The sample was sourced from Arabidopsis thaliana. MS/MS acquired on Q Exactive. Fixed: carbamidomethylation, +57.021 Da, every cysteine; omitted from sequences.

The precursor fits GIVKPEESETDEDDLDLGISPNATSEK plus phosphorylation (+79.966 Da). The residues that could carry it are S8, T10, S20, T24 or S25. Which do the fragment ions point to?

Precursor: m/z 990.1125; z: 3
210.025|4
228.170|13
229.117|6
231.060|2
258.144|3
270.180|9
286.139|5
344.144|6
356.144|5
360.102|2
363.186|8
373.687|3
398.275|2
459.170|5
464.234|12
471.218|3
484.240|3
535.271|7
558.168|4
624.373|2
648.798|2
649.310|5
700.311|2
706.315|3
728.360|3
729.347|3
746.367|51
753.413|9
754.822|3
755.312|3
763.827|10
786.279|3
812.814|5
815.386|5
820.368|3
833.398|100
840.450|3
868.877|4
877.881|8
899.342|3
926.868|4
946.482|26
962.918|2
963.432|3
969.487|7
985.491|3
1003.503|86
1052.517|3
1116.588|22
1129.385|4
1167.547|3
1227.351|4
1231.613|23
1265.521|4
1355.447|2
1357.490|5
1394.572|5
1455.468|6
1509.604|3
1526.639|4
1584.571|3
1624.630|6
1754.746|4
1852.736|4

T10 carries the modification: GIVKPEESET(+79.97)DEDDLDLGISPNATSEK. It is T10, and not S8, that fits b8 at 840.450 and b9 at 969.487. What is seen for y8 at 833.398, y9 at 946.482 and y10 at 1003.503 fits T10 and does not fit S20. Agreement with y7 at 746.367, y8 at 833.398 and y10 at 1003.503 is found for T10 but not for T24.

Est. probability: 0.98
Ions assigned: 363.186 y3 | 464.234 y4 | 535.271 y5 | 649.310 y6 | 746.367 y7 | 373.687 y7^2 | 833.398 y8 | 946.482 y9 | 1003.503 y10 | 1116.588 y11 | 1231.613 y12 | 270.180 b3 | 398.275 b4 | 624.373 b6 | 753.413 b7 | 840.450 b8 | 969.487 b9 | 1265.521 b11 | 1394.572 b12 | 1509.604 b13 | 1624.630 b14 | 812.814 b14^2 | 1852.736 b16 | 926.868 b16^2 | 258.144 y2-H2O | 728.360 y7-H2O | 729.347 y7-NH3 | 815.386 y8-H2O | 985.491 y10-H2O | 1052.517 b10-H3PO4 | 1167.547 b11-H3PO4 | 648.798 b12-H3PO4^2 | 706.315 b13-H3PO4^2 | 1526.639 b14-H3PO4 | 763.827 b14-H3PO4^2 | 820.368 b15-H3PO4^2 | 1754.746 b16-H3PO4 | 877.881 b16-H3PO4^2 | 228.170 int. VK | 229.117 int. DL | 231.060 int. DD | 286.139 int. DLG | 344.144 int. DDL | 356.144 int. PEE | 360.102 int. DED | 459.170 int. DDLD | 471.218 int. PNATS | 484.240 int. KPEE